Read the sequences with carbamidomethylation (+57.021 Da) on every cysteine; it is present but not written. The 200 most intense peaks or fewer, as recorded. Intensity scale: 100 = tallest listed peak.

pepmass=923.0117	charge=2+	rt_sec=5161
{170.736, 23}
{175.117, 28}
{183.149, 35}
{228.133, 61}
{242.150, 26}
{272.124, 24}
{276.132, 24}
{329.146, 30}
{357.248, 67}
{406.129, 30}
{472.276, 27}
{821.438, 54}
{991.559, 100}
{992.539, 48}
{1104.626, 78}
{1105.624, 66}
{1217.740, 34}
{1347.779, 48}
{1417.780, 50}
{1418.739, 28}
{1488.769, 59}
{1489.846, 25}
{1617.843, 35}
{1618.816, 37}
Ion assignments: y1 +R at 175.117, y6 at 821.438, y8 +GL at 991.559, y9 +L at 1104.626, y10 +I at 1217.740, y12 +AE at 1417.780, y14 +EA at 1617.843, b2 +VQ at 228.133, int EAA at 272.124, y9 13C at 1105.624
Top hit: VQEAAEILGLKEFLER 90%
Mods: none
Chemical formula: C83H137N21O26
Explained intensity: 51%

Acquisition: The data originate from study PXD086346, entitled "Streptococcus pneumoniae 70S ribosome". The material is from Streptococcus pneumoniae TIGR4. Sample conditions: strain: TIGR4; material: purified 70S ribosome; genotype: wild type; extract: in-gel trypsin digest, three gel slices. Peptides were produced with trypsin as the protease. The instrument was Q Exactive HF.